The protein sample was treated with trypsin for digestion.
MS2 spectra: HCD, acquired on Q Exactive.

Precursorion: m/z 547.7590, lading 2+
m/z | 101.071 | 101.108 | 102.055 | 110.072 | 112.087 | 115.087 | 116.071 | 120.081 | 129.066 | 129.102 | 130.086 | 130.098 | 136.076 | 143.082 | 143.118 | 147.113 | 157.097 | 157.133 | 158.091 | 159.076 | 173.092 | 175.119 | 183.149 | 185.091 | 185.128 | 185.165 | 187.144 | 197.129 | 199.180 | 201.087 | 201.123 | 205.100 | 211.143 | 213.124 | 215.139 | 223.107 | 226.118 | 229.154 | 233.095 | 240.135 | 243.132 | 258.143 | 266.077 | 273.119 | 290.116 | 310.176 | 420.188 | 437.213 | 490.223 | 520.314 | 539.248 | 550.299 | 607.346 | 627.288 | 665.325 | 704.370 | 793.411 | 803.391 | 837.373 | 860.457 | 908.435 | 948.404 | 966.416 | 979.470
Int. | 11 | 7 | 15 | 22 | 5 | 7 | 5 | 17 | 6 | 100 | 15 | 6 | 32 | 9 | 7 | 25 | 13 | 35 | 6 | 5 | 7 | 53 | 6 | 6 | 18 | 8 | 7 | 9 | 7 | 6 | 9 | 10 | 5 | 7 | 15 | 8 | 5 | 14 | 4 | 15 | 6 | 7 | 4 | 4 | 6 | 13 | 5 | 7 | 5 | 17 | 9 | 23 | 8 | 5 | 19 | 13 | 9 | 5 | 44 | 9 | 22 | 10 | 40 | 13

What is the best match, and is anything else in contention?
KEGDDLFDR
Probability: 0.99

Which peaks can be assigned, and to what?
101.108  a1
102.055  immonium E
112.087  immonium R-NH3
120.081  immonium F
158.091  y1-NH3
175.119  y1
240.135  b2-H2O
258.143  b2
273.119  y2-NH3
420.188  y3-NH3
437.213  y3
539.248  parent-NH3²⁺
550.299  y4
665.325  y5
837.373  y7
948.404  y8-H2O
966.416  y8

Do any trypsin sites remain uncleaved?
1, on the C-terminal side of K1.

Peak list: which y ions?
y1, y3, y4, y5, y7 and y8.